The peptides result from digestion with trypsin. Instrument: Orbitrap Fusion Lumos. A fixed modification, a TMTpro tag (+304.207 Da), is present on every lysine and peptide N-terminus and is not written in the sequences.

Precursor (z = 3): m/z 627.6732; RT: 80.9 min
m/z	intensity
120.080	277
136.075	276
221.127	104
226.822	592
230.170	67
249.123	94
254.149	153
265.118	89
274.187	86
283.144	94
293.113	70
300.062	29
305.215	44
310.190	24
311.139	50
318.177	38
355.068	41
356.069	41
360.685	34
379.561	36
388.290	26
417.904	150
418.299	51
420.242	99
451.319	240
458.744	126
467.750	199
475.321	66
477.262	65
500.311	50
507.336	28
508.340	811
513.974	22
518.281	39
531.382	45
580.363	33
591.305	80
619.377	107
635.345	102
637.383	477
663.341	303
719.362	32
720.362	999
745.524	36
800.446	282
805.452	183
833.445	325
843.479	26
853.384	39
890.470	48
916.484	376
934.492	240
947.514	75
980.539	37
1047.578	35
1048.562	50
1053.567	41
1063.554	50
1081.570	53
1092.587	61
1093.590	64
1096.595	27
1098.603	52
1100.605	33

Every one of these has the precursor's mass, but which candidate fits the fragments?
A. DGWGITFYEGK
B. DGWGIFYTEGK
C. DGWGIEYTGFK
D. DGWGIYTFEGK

A. Series b and y, matched ions: 13 for A, 9 for B, 7 for C and 9 for D.

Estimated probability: 99%
Peak labels: {"F immonium": 120.080, "Y immonium": 136.075, "internal TF-CO": 221.127, "internal TF": 249.123, "internal YE-CO": 265.118, "internal FY-CO": 283.144, "internal YE": 293.113, "cleaved tag": 305.215, "y3-H2O²⁺": 310.190, "internal FY": 311.139, "b1": 420.242, "y1": 451.319, "b2": 477.262, "y2": 508.340, "y3-H2O": 619.377, "a3": 635.345, "y3": 637.383, "b3": 663.341, "b4": 720.362, "y4": 800.446, "a5": 805.452, "b5": 833.445, "b6-H2O": 916.484, "b6": 934.492, "y5": 947.514, "y6": 1048.562, "a7": 1053.567, "b7-H2O": 1063.554, "b7": 1081.570}